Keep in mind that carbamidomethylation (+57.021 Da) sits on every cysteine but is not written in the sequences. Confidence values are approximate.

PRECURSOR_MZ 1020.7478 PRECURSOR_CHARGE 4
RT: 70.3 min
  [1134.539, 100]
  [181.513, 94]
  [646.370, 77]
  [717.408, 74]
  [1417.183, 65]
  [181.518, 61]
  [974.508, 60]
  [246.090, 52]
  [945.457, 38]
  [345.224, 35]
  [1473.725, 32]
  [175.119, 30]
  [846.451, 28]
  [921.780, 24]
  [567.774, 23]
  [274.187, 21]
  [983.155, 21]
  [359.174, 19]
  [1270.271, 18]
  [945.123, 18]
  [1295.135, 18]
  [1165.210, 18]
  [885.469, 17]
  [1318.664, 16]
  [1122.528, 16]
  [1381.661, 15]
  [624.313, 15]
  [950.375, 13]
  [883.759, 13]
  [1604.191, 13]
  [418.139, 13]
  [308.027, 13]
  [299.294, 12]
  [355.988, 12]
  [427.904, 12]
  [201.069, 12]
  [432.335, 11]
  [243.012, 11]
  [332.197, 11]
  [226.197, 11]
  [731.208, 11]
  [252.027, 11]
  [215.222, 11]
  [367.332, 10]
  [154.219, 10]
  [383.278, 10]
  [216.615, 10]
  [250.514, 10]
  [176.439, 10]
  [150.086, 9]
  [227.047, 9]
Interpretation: MNLSDEVDLEDYVSRPDKISAAEIAAICQEAGMLAVR
How sure: 90%
Mods: only the fixed ones | Molecular formula: C172H283N47O61S3 | Theoretical neutral mass: 4078.9650 Da | Precursor error: -0.7 ppm | Matched intensity: 58% | Bonds covered: 12 of 36 | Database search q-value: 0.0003 | Organism: Chlamydomonas reinhardtii | Residues the ladder does not order: M1-N2, S4-A25, G32-L34
Interpreted peaks:
mz,ion
175.119,y1
274.187,y2
345.224,y3
646.370,y6
717.408,y7
846.451,y8
974.508,y9
1134.539,y10
567.774,y10++
624.313,y11++
1318.664,y12
246.090,b2
359.174,b3
1381.661,b25++
1417.183,b26++
945.123,b26+++
1473.725,b27++
418.139,int CQE
945.457,b26+++ isotope

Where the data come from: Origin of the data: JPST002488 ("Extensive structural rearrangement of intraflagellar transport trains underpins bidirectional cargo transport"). The sample material stems from Chlamydomonas reinhardtii. Recorded for this sample: strain: CC-4422 (dhc1b-3, mt+); genotype: dhc1b-3 temperature-sensitive dynein-2 heavy chain mutant; material: cilia; treatment: 34 °C for 10 hours, in situ DSSO cross-linking; medium: Tris-acetate-phosphate (TAP); extract: DSSO cross-linked peptides, size exclusion chromatography fraction; fraction: SEC B2. Protease for the digest: trypsin. Acquisition instrument: Orbitrap Eclipse.